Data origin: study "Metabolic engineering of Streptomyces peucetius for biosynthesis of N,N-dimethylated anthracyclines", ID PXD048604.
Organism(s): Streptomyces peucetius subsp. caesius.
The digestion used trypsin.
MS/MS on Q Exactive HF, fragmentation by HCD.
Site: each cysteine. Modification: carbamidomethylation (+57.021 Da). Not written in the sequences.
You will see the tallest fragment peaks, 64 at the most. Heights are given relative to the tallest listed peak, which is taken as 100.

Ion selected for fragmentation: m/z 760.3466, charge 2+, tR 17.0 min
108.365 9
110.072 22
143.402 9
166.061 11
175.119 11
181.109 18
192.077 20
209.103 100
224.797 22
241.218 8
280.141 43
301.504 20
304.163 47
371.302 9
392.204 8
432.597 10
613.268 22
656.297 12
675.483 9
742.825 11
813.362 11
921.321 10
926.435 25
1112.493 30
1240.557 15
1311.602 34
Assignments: y1 +R = 175.119 | y2 +E = 304.163 | y5 +HGD = 613.268 | y7 +AE = 813.362 | y8 +L = 926.435 | y10 +AD = 1112.493 | y11 +Q = 1240.557 | y12 +A = 1311.602 | y12^2 = 656.297 | b2 +AH = 209.103 | b3 +A = 280.141 | a2 = 181.109 | imm. H = 110.072
Assignment: AHAQADLAEHGDER
Confidence: secure
Modifications: none
Elemental formula: C61H94N22O24
Mass error: -1.6 ppm
Protein match: Cobaltochelatase subunit CobN (cobN, A0ABY6I545)
Residues: 955-968
Neutral mass: 1518.679 Da